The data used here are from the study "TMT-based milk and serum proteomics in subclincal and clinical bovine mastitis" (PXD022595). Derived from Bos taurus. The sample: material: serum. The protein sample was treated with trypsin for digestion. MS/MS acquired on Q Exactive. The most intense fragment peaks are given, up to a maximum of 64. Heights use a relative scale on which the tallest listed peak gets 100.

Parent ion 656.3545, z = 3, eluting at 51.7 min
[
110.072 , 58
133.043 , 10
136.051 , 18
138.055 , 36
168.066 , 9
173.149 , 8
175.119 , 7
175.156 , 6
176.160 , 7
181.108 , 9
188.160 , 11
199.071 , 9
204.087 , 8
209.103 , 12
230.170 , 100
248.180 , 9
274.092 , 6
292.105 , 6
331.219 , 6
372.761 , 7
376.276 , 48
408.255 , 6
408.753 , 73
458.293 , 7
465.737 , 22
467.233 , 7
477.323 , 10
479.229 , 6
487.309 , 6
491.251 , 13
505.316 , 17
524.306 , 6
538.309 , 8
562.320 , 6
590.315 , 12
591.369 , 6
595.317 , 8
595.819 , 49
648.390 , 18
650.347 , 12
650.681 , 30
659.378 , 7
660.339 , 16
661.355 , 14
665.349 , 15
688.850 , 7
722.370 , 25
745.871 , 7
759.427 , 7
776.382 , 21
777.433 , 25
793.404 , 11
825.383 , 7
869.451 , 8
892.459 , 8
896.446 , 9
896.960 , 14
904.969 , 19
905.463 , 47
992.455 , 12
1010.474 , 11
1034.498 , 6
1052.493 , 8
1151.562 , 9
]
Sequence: [TMT6plex]-NK[TMT6plex]DVC[Carbamidomethyl]DEGNTK[TMT6plex] (confidence 99%)
Formula: C73[13C]12H142N19[15N]3O28S
Monoisotopic mass: 1966.0398 Da
Precursor error: +0.9 ppm
Share of listed intensity explained: 44%
Backbone bonds with an ion: 8 of 10
Specificity: one end was not made by the enzyme
Order not shown by the fragments: N1-D3
Fragment matches: cleaved tag = 230.170, b3++ = 408.753, b6++ = 595.819, y1 = 376.276, precursor-NH3+++ = 650.681, y5 = 777.433, y4 = 648.390, b7++ = 660.339, precursor-H2O+++ = 650.347, y2 = 477.323, imm C(cam) = 133.043, y8 = 1151.562, y7 = 1052.493, b5++ = 538.309, y6 = 892.459, b9++ = 745.871, y5-H2O = 759.427, b4++ = 458.293, b8++ = 688.850, y3 = 591.369